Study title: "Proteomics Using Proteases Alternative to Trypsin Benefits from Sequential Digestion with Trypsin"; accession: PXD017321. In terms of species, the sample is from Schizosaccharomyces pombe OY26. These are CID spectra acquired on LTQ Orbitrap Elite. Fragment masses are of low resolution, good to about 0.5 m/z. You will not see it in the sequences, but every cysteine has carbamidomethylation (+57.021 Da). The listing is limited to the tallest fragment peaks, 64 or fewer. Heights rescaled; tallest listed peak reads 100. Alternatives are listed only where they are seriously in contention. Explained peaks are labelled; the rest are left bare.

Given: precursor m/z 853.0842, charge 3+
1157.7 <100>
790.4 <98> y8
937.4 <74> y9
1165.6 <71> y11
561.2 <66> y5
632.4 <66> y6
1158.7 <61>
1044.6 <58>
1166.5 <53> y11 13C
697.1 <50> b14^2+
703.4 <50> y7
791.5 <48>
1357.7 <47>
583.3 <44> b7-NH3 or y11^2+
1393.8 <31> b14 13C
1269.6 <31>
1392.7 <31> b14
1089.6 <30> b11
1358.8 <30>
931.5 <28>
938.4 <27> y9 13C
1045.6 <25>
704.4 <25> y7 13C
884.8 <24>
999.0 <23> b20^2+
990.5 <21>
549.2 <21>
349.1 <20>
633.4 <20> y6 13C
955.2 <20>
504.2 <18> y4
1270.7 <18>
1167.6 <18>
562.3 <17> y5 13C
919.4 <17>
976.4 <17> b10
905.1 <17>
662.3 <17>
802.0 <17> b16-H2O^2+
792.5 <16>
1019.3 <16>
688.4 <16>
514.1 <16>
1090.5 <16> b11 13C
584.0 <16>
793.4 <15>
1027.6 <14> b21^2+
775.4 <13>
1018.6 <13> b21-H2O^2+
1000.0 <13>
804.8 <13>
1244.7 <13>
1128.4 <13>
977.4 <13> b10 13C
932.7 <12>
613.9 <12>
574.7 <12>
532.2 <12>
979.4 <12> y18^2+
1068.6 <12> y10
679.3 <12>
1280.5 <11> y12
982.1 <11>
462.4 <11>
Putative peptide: VGGNSNAKTFLSTDPMFSAAGSIRE (confidence 0.99)
Modified residues: none | Calculated mass: 2556.2279 Da | Intensity explained: 52% | Bond coverage: 12 of 24 | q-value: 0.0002 | From protein: Uncharacterized protein C622.14 (SPCC622.14, O94601) | Taxon: Schizosaccharomyces pombe | Measured neutral mass: 2556.231 Da